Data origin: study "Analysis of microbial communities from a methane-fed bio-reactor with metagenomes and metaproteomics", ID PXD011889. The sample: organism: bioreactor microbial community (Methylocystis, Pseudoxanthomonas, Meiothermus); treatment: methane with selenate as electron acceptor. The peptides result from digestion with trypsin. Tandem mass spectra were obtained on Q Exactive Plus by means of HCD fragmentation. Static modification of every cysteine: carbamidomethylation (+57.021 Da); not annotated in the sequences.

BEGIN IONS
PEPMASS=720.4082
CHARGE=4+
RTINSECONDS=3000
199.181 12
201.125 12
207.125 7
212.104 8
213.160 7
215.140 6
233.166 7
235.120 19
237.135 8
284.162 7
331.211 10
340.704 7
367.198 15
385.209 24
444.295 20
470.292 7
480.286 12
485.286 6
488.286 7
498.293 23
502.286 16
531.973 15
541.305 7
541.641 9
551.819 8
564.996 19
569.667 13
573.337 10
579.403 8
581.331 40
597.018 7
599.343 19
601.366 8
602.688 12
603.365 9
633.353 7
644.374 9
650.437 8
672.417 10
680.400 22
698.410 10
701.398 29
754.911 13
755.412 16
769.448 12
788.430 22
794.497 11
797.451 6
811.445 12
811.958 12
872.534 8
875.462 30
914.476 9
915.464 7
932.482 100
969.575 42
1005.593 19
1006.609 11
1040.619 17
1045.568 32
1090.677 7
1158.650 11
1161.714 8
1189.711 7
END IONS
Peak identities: 331.211 = y3; 444.295 = y4; 541.305 = b15+++; 541.641 = b15+++ isotope; 551.819 = b11++; 573.337 = y5; 633.353 = b12++; 644.374 = y6; 701.398 = y7; 754.911 = b14++; 755.412 = b14++ isotope; 788.430 = y8; 811.445 = b15++; 875.462 = y9; 914.476 = y10-H2O; 915.464 = y10-NH3; 932.482 = y10; 1045.568 = y11; 1158.650 = y12
Suggested sequence: (+26)-VGSTLTVAPHIYKDIVLIGSSGAELGVR
Posterior probability: 0.40
Other contenders: none of these (prob. 0.60)
Neutral mass: 2877.604 Da